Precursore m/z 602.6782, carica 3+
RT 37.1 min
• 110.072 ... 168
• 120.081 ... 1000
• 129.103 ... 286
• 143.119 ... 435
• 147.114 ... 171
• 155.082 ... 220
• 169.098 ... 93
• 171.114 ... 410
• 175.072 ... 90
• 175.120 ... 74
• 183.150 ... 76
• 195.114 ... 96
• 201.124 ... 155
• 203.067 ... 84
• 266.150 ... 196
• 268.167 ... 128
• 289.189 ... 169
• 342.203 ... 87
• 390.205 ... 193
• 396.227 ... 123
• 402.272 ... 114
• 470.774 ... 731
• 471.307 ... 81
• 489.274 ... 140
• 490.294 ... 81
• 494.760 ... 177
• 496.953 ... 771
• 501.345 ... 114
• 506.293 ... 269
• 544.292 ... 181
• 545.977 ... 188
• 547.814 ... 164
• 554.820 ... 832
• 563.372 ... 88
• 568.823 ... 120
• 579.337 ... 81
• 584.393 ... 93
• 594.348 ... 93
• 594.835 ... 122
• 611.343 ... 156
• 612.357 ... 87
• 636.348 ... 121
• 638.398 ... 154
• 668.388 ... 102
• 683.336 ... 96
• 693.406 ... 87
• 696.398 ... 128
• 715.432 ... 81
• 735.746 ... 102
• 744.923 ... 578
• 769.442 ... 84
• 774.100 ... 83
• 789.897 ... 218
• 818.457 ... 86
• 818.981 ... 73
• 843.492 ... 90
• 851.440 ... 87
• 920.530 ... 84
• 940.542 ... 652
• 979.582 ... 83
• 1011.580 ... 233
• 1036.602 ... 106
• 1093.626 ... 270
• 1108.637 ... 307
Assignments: y1 +K = 147.11, y3 +AA = 289.19, y4 +I = 402.27, y5 +V = 501.35, y6 +H = 638.40, y7 +M = 769.44, y9 +PL = 979.58, y9^2+ = 490.29, y10 +G = 1036.60, y11 +G = 1093.63, y12^2+ +Q = 611.34, y14^2+ +GI = 696.40, y15^2+ +P = 744.92, y15^3+ = 496.95, y16^2+ +F = 818.46, y16^3+ = 545.98, b2 +AV = 171.11, y1-18 = 129.10, y2-17 = 201.12, a2 = 143.12, int(PGI) = 268.17, int(PGIQ) = 396.23, imm(H) = 110.07, imm(F) = 120.08
Top candidate: AVFPGIQGGPLMHVIAAK
How sure: 99%
Mods: none
Elemental formula: C84H136N22O20S
Theoretical neutral mass: 1805.0022 Da
Precursor error: +5.8 ppm
Share of listed intensity explained: 46%
Backbone bonds with an ion: 13 of 17
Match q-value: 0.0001
Order not shown by the fragments: A1-V2, G5-I6, P10-L11

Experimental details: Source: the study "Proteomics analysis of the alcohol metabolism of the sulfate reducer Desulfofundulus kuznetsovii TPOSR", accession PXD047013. Sample origin: Desulfofundulus sp. TPOSR. Recorded for this sample: strain: TPOSR (DSM 110707); genome: GCF_011393055.1; material: cells; treatment: lactate (20 mM) as electron donor; time: mid-exponential phase. Enzyme used for proteolysis: trypsin. Instrument used: Orbitrap Exploris 480. Fragmentation used: HCD.